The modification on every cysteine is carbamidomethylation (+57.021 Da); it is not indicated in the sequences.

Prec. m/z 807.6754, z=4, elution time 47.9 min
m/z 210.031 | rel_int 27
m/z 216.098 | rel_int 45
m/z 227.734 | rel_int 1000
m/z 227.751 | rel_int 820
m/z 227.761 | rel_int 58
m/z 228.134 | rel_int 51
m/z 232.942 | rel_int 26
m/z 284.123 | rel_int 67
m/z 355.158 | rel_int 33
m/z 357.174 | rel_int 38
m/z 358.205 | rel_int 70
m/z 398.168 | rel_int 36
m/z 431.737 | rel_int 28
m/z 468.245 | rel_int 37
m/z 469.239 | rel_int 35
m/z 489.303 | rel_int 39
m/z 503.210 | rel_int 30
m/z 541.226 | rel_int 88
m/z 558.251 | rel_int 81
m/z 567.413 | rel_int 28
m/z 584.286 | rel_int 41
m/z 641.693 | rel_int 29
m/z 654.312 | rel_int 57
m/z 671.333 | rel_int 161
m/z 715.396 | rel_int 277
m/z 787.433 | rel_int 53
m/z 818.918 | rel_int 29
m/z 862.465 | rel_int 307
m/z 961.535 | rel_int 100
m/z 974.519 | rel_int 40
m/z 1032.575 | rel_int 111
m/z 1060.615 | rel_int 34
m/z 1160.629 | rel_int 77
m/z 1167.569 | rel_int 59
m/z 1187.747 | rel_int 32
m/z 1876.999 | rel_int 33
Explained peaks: [(489.303, "y5"), (715.396, "y7 +PE"), (358.205, "y7^2"), (862.465, "y8 +F"), (431.737, "y8^2"), (961.535, "y9 +V"), (1032.575, "y10 +A"), (1160.629, "y11 +Q"), (787.433, "y15^2"), (974.519, "y19^2"), (558.251, "b5"), (671.333, "b6 +I"), (1167.569, "b12"), (541.226, "b5-17"), (654.312, "b6-17"), (216.098, "a2"), (284.123, "internal-GPE"), (355.158, "internal-PEGA"), (468.245, "internal-PEGAL")]
Call: QDSNLIGPEGGVLSSTVVSQVQAVFPEGALTK [probable]
PTMs: none | Elemental formula: C141H231N37O49 | Calculated mass: 3226.6721 Da | Explained intensity: 42% | Cleavages seen: 11 of 31 | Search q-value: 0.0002 | Neutral mass: 3226.672 Da

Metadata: Digestion: trypsin. MS2 fragmentation method: HCD.